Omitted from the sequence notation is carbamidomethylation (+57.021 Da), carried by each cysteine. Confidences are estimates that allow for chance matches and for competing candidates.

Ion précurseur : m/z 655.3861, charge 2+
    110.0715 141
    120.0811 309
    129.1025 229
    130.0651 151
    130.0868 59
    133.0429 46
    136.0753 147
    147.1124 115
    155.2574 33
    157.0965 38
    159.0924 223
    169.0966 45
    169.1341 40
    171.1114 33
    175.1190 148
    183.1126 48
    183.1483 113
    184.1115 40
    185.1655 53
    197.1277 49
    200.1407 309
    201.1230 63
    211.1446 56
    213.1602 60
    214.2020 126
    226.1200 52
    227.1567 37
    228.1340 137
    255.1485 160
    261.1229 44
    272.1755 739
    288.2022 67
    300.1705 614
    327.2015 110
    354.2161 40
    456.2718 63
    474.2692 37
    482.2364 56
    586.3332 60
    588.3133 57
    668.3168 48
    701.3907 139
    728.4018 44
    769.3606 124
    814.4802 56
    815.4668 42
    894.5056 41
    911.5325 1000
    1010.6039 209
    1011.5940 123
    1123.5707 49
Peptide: WLVPLLNGEIR
Chance of being right: 0.99
Molecular formula: C62H100N16O15 | Calculated monoisotopic mass: 1308.7554 Da | Matched intensity: 55% | Backbone bonds with an ion: 8 of 10 | Source protein: Acyl-CoA dehydrogenase (DPMN_187919, A0A9D4DPW6) | Protein positions: 134-144 | Neutral mass: 1308.758 Da | Order not fixed by the main ion series: W1-L2, G8-E9
Annotated peaks:
- 175.1190: y(1) +R
- 288.2022: y(2) +I
- 474.2692: y(4) +GE
- 588.3133: y(5) +N
- 701.3907: y(6) +L
- 814.4802: y(7) +L
- 911.5325: y(8) +P
- 456.2718: y(8)++
- 1010.6039: y(9) +V
- 300.1705: b(2) +WL
- 894.5056: y(8)-NH3
- 272.1755: a(2)
- 169.1341: internal-VP-CO
- 183.1483: internal-PL-CO
- 185.1655: internal-LV-CO
- 197.1277: internal-VP
- 211.1446: internal-PL
- 213.1602: internal-LV
- 159.0924: immonium W
Probable second peptide in the scan: NIVLDLTAPSGITWGSYR, 3+, precursor 655.02. Ions: b(2) 228.1340, b(3) 327.2015, y(4) 482.2364, y(5) 668.3168, y(6) 769.3606

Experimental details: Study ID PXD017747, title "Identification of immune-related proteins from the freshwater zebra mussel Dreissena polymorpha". The sample under study is from Dreissena polymorpha. Digestion: trypsin. The data come from Q Exactive HF.